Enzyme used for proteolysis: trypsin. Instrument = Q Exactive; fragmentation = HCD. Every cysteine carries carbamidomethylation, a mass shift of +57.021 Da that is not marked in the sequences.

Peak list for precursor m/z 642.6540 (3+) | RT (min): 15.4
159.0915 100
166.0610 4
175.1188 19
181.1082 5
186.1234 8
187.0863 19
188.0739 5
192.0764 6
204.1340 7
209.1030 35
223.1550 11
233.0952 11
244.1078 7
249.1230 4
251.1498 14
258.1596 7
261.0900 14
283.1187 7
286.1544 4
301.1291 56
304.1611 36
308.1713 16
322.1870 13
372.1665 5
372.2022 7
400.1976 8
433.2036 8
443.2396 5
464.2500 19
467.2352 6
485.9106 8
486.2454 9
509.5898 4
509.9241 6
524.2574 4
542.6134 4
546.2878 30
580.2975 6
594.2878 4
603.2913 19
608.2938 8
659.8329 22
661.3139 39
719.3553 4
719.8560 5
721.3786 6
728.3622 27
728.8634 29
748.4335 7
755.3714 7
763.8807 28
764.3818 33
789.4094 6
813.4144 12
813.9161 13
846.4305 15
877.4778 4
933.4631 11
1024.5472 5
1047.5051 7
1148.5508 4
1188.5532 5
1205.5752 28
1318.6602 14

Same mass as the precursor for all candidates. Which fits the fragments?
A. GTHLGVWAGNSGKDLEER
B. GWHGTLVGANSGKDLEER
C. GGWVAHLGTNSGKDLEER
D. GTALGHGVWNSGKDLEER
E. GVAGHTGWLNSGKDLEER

Answer: C, GGWVAHLGTNSGKDLEER. The matched b and y ions number 11 for A, 12 for B, 23 for C, 13 for D and 11 for E.

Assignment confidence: 0.99
Assignments:
immonium W	159.0915
y1	175.1188
internal-AH-28	181.1082
internal-GK	186.1234
internal-AH	209.1030
internal-HL-28	223.1550
internal-GW	244.1078
internal-HL	251.1498
b3-18	283.1187
y2-18	286.1544
b3	301.1291
y2	304.1611
internal-VAH	308.1713
internal-AHL	322.1870
a4	372.2022
b4	400.1976
y3	433.2036
y8^2	467.2352
y9^2	524.2574
y15^3	542.6134
y4	546.2878
a6	580.2975
y11-18^2	594.2878
y11^2	603.2913
b6	608.2938
y12^2	659.8329
y5	661.3139
y13-18^2	719.3553
y13-17^2	719.8560
b7	721.3786
y13^2	728.3622
y13^2 M+1	728.8634
y14-17^2	755.3714
y14^2	763.8807
y14^2 M+1	764.3818
y6	789.4094
y15^2	813.4144
y15^2 M+1	813.9161
y7	846.4305
y8	933.4631
y9	1047.5051
y10	1148.5508
y11-17	1188.5532
y11	1205.5752
y12	1318.6602